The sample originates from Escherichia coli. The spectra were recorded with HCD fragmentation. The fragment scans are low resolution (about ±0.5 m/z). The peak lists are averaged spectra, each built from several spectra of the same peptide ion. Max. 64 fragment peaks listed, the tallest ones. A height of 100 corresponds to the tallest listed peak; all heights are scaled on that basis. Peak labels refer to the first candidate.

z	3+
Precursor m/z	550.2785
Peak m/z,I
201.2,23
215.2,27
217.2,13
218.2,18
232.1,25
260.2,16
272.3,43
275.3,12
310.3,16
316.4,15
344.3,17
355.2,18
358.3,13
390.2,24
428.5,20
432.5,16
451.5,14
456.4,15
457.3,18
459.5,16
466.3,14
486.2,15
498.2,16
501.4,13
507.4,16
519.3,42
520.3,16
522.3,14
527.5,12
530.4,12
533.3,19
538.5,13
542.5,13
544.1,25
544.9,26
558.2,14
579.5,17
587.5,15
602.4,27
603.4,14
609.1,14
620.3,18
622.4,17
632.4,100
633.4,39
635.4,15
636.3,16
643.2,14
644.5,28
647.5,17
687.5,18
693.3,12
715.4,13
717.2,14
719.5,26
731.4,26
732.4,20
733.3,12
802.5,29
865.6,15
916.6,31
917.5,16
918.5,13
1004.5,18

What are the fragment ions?
218.2 [y2] | 390.2 [y4] | 519.3 [y5] | 632.4 [y6] | 731.4 [y7] | 802.5 [y8] | 916.6 [y9] | 260.2 [b2] | 533.3 [b5] | 620.3 [b6] | 201.2 [y2-NH3] | 272.3 [y3-NH3] | 232.1 [a2] | 520.3 [y5 13C] | 633.4 [y6 13C] | 917.5 [y9 13C]

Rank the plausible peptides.
* C(+57.02)VGTDSINAVLETAAK - 0.99

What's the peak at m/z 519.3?
m/z 519.3 is labelled y5, which refers to the last 5 residues (ETAAK), charge 1+.

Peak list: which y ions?
y2, y4, y5, y6, y7, y8 and y9.

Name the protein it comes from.
Fructose-bisphosphate aldolase class 2 (fbaA, P0AB71), residues 37 to 52.